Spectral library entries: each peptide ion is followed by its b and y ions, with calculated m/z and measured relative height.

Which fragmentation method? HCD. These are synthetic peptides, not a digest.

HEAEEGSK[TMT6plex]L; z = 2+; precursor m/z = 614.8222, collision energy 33
* <p m="267.109" h="100"/> b2
* <p m="338.146" h="13"/> b3
* <p m="467.188" h="11"/> b4
* <p m="549.275" h="9"/> b8²⁺
* <p m="576.392" h="9"/> y3
* <p m="596.231" h="10"/> b5
* <p m="633.413" h="32"/> y4
* <p m="762.456" h="25"/> y5
* <p m="891.498" h="26"/> y6
* <p m="962.536" h="83"/> y7
* <p m="1091.578" h="28"/> y8

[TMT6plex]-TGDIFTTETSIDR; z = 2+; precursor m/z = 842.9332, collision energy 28
* <p m="175.119" h="78"/> y1
* <p m="290.146" h="4"/> y2
* <p m="331.218" h="17"/> b1
* <p m="388.239" h="6"/> b2
* <p m="403.230" h="3"/> y3
* <p m="490.262" h="5"/> y4
* <p m="503.266" h="100"/> b3
* <p m="591.310" h="27"/> y5
* <p m="616.350" h="17"/> b4
* <p m="720.352" h="3"/> y6
* <p m="763.419" h="15"/> b5
* <p m="864.466" h="9"/> b6
* <p m="922.448" h="11"/> y8
* <p m="965.514" h="6"/> b7
* <p m="1069.516" h="13"/> y9
* <p m="1094.557" h="15"/> b8
* <p m="1182.600" h="49"/> y10
* <p m="1195.604" h="5"/> b9
* <p m="1282.636" h="4"/> b10
* <p m="1297.627" h="4"/> y11
* <p m="1354.649" h="11"/> y12
* <p m="1395.720" h="2"/> b11
* <p m="1510.747" h="24"/> b12

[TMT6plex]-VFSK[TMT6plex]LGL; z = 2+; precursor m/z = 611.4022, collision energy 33
* <p m="329.239" h="100"/> b1
* <p m="330.236" h="15"/> y4²⁺
* <p m="460.802" h="55"/> b4²⁺
* <p m="476.307" h="27"/> b2
* <p m="517.344" h="79"/> b5²⁺
* <p m="545.855" h="48"/> b6²⁺
* <p m="563.339" h="11"/> b3
* <p m="659.465" h="14"/> y4
* <p m="746.497" h="29"/> y5
* <p m="893.566" h="84"/> y6

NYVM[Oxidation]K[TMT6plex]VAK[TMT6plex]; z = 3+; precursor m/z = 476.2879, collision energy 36
* <p m="278.114" h="33"/> b2
* <p m="376.276" h="65"/> y1
* <p m="377.182" h="19"/> b3
* <p m="447.313" h="100"/> y2
* <p m="452.323" h="67"/> y4²⁺
* <p m="525.841" h="58"/> y5²⁺
* <p m="546.381" h="42"/> y3
* <p m="575.375" h="43"/> y6²⁺
* <p m="656.907" h="1"/> y7²⁺

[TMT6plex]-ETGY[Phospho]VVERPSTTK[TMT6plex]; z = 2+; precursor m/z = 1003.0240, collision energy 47
* <p m="359.213" h="100"/> b1
* <p m="376.276" h="54"/> y1
* <p m="459.782" h="7"/> y6²⁺
* <p m="460.260" h="31"/> b2
* <p m="477.323" h="26"/> y2
* <p m="517.282" h="56"/> b3
* <p m="578.371" h="15"/> y3
* <p m="665.403" h="7"/> y4
* <p m="760.312" h="55"/> b4
* <p m="762.456" h="72"/> y5
* <p m="859.380" h="20"/> b5
* <p m="918.557" h="15"/> y6
* <p m="958.448" h="9"/> b6
* <p m="1087.491" h="8"/> b7

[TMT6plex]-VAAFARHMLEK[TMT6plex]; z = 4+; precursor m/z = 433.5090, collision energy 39
* <p m="328.198" h="5"/> b7³⁺
* <p m="329.239" h="21"/> b1
* <p m="376.276" h="62"/> y1
* <p m="400.276" h="36"/> b2
* <p m="423.263" h="94"/> b6²⁺
* <p m="443.755" h="3"/> y5²⁺
* <p m="471.313" h="30"/> b3
* <p m="491.793" h="100"/> b7²⁺
* <p m="505.318" h="83"/> y2
* <p m="521.805" h="6"/> y6²⁺
* <p m="557.313" h="47"/> b8²⁺
* <p m="613.855" h="4"/> b9²⁺
* <p m="618.402" h="25"/> y3
* <p m="630.858" h="13"/> y8²⁺
* <p m="666.376" h="2"/> y9²⁺
* <p m="689.418" h="6"/> b5
* <p m="701.895" h="2"/> y10²⁺
* <p m="749.443" h="4"/> y4
* <p m="845.519" h="6"/> b6
* <p m="886.502" h="2"/> y5
* <p m="982.578" h="1"/> b7

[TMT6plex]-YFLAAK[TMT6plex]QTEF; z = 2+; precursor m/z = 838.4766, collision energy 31
* <p m="166.086" h="3"/> y1
* <p m="393.234" h="100"/> b1
* <p m="396.177" h="3"/> y3
* <p m="524.235" h="3"/> y4
* <p m="540.302" h="59"/> b2
* <p m="576.863" h="18"/> b6²⁺
* <p m="640.892" h="26"/> b7²⁺
* <p m="653.386" h="50"/> b3
* <p m="691.416" h="13"/> b8²⁺
* <p m="724.423" h="38"/> b4
* <p m="755.937" h="24"/> b9²⁺
* <p m="795.460" h="19"/> b5
* <p m="881.493" h="20"/> y5
* <p m="952.530" h="19"/> y6
* <p m="1023.567" h="26"/> y7
* <p m="1136.651" h="12"/> y8
* <p m="1283.720" h="12"/> y9

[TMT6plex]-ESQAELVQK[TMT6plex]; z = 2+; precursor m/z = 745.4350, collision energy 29
* <p m="359.213" h="94"/> b1
* <p m="376.276" h="84"/> y1
* <p m="446.245" h="31"/> b2
* <p m="504.334" h="95"/> y2
* <p m="574.303" h="32"/> b3
* <p m="603.403" h="68"/> y3
* <p m="645.341" h="37"/> b4
* <p m="716.487" h="66"/> y4
* <p m="774.383" h="100"/> b5
* <p m="845.529" h="27"/> y5
* <p m="887.467" h="69"/> b6
* <p m="916.567" h="44"/> y6
* <p m="986.536" h="98"/> b7
* <p m="1044.625" h="16"/> y7
* <p m="1114.594" h="44"/> b8
* <p m="1131.657" h="66"/> y8

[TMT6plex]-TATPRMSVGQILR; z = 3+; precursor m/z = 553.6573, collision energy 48
* <p m="175.119" h="100"/> y1
* <p m="288.203" h="12"/> y2
* <p m="331.218" h="29"/> b1
* <p m="378.732" h="9"/> b5²⁺
* <p m="401.287" h="7"/> y3
* <p m="402.255" h="50"/> b2
* <p m="452.258" h="2"/> y8²⁺
* <p m="487.768" h="12"/> b7²⁺
* <p m="503.303" h="50"/> b3
* <p m="529.346" h="4"/> y4
* <p m="537.302" h="6"/> b8²⁺
* <p m="565.813" h="15"/> b9²⁺
* <p m="578.835" h="3"/> y10²⁺
* <p m="586.367" h="24"/> y5
* <p m="629.842" h="17"/> b10²⁺
* <p m="664.877" h="2"/> y12²⁺
* <p m="685.436" h="12"/> y6
* <p m="772.468" h="19"/> y7
* <p m="903.508" h="17"/> y8